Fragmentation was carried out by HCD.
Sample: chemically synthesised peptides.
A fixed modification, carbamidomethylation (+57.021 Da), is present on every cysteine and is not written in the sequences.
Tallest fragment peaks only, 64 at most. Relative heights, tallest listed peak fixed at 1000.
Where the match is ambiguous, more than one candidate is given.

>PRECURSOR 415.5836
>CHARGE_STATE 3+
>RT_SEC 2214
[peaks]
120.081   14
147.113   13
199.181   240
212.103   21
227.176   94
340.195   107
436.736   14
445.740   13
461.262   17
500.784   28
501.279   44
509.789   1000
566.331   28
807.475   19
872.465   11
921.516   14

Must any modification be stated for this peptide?
No.

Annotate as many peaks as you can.
y1 at 147.113, a2 at 199.181, int PN at 212.103, b2 at 227.176, y8+++ at 340.195, y7++ at 461.262, y8-H2O++ at 500.784, y8-NH3++ at 501.279, y8++ at 509.789, y9++ at 566.331, y6 at 807.475, y7 at 921.516

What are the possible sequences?
LLPNYLRLDK
Reliability: 0.99